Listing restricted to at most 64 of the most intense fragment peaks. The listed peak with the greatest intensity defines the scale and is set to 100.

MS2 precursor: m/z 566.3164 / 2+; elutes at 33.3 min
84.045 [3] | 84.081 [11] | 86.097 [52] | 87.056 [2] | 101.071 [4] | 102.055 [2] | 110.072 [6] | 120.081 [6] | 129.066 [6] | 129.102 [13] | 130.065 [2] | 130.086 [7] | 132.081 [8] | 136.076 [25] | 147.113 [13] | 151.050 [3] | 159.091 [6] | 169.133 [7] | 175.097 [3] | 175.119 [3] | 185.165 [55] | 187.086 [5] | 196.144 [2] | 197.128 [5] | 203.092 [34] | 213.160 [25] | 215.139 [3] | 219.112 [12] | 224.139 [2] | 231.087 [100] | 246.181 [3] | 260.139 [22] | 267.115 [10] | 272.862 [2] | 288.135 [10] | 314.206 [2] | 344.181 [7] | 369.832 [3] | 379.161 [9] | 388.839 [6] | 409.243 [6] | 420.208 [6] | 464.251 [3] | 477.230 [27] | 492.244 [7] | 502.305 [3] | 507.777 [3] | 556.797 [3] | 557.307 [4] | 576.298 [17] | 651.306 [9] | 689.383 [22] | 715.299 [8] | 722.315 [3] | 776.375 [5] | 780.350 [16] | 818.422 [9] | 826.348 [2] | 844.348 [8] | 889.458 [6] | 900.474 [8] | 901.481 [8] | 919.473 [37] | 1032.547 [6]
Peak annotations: 147.113 is y1; 420.208 is y4; 477.230 is y5; 576.298 is y6; 689.383 is y7; 818.422 is y8; 919.473 is y9; 1032.547 is y10; 213.160 is b2; 314.206 is b3; 129.102 is y1-H2O; 130.086 is y1-NH3; 507.777 is y10-H2O(2+); 185.165 is a2; 557.307 is precursor-H2O(2+); 344.181 is LTE internal; 84.045 is imm. E-H2O; 84.081 is imm. K-NH3; 86.097 is imm. L/I; 102.055 is imm. E
Suggested sequence: VLTELVGTGDK
Conf.: very high, 99%
Calculated monoisotopic mass: 1130.6183 Da; Precursor error: -0.1 ppm; Matched intensity: 44%; Cleavages seen: 8 of 10; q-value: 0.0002; Species: Saccharomyces cerevisiae; Measured neutral mass: 1130.618 Da

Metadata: Sample: Saccharomyces cerevisiae. Sample details: strain: BY4741; material: cells; genotype: ARD1-protein A tagged; treatment: bait Ard1p (NatA); extract: IgG affinity purification of translating ribosomes (sel-TRAP). Cleaved with trypsin. Tandem mass spectra were obtained on Q Exactive by means of HCD fragmentation.